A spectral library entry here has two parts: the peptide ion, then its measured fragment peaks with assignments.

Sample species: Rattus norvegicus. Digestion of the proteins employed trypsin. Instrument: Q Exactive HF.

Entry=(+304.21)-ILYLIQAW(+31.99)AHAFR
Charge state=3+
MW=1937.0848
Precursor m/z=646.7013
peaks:
1193.7572,1.00
1264.8309,0.40
694.4459,0.37 [b3]
1175.7467,0.30
1106.7253,0.28
1165.7623,0.25
807.5298,0.24 [b4]
735.4517,0.23
1018.4855,0.22 [y8]
531.3826,0.21 [b2]
1035.6287,0.19
1292.8257,0.18
890.4260,0.17 [y7]
1103.6931,0.16
1106.7029,0.16
896.5884,0.14
136.0756,0.13 [imm(Y)]
1032.6180,0.13
1135.7012,0.12
1078.7303,0.12
1274.8153,0.11
1001.4601,0.11 [y8-NH3]
1017.6159,0.11
418.2984,0.10 [b1]
802.3627,0.10 [y6-NH3]
323.2249,0.09
1131.5703,0.09 [y9]
946.5904,0.07
448.2963,0.07
120.0807,0.07 [imm(F)]
1014.6087,0.07
1131.6893,0.07
1116.6890,0.07
920.6108,0.06 [b5]
819.3891,0.06 [y6]
110.0712,0.06 [imm(H)]
305.2145,0.06 [intact tag]
1246.8206,0.06
1149.7689,0.06
348.2567,0.06
530.2840,0.05 [y4]
230.1702,0.05
451.3199,0.05
1088.6910,0.04
601.3204,0.04 [y5]
987.6174,0.04
406.2624,0.04
1004.6250,0.04
175.1188,0.04 [y1]
393.2244,0.04 [y3]
666.4553,0.03 [a3]
1113.6780,0.03
233.1802,0.03
1292.6267,0.03
390.3034,0.03 [a1]
388.2880,0.03
1085.6837,0.03
548.3726,0.02
779.5347,0.02 [a4]
1008.6370,0.02
991.6309,0.02
480.3106,0.02
868.5933,0.02
1244.6534,0.02 [y10]
490.3304,0.02
232.1768,0.02
945.5884,0.02
789.4977,0.02
765.4532,0.02
732.4583,0.02
463.2834,0.02
734.4493,0.02
918.5948,0.01
1096.5327,0.01
366.2673,0.01
322.1875,0.01 [y2]
792.5073,0.01
664.3660,0.01
1234.8207,0.01
174.0548,0.01
620.3212,0.01
263.1059,0.01
434.2988,0.01
242.1499,0.01
1402.7498,0.01
430.2618,0.01
392.2465,0.01
Confidence in the match: 90%